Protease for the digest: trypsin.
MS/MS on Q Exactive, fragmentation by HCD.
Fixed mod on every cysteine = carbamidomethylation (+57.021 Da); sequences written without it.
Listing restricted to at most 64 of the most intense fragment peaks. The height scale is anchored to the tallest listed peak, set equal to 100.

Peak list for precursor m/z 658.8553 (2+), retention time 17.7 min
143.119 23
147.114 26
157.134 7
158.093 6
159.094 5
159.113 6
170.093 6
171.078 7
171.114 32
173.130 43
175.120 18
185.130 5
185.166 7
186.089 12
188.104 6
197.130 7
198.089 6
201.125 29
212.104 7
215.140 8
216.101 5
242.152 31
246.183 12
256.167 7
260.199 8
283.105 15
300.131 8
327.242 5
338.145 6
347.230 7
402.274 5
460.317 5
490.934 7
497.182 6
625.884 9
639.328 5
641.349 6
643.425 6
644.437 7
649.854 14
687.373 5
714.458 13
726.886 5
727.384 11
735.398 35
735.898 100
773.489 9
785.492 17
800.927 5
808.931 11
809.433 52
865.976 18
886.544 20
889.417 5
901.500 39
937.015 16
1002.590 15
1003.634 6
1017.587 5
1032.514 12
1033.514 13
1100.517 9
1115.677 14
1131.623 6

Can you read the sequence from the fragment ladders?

Given a precursor m/z of 658.8553 and a charge of 2+, the neutral mass equals 1315.696 Da.

y ladder, read from the C-terminal end, beginning with water plus a proton (19.018):
y1 147.114: +128.096 = K
y2 260.199: +113.085 = L/I
y4 402.274: +142.075 = tentatively A + A
y6 643.425: +241.151 = a mass that would fit L/I + Q
y7 714.458: +71.033 = A
y8 785.492: +71.034 = A
y9 886.544: +101.052 = T
y10 1017.587: +131.043 = M
y11 1131.623: +114.036 = N
Step from the last y ion to MH+: 185.08 = a mass that would fit A + N, or G + Q

b series from the N-terminal end, starting value H+ (1.007):
b2 186.089: +185.082 = a mass that would fit A + N, or G + Q
b3 300.131: +114.042 = N

Putting the steps together: (185.082 Da)NMTAA(241.151 Da)(142.075 Da)LK. This is not a full sequence. Read L as L or I.

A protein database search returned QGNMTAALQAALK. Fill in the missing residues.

QG accounts for the 185.082 gap (calc. 185.080).
LQ accounts for the 241.151 gap (calc. 241.143).
AA accounts for the 142.075 gap (calc. 142.074).
The whole peptide comes to 1315.692 Da, against 1315.696 measured.

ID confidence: 99%
Fragment matches: 147.114: y1, 260.199: y2, 402.274: y4, 643.425: y6, 714.458: y7, 785.492: y8, 886.544: y9, 1017.587: y10, 1131.623: y11, 186.089: b2, 300.131: b3, 283.105: b3-NH3, 158.093: a2, 649.854: prec-H2O^2+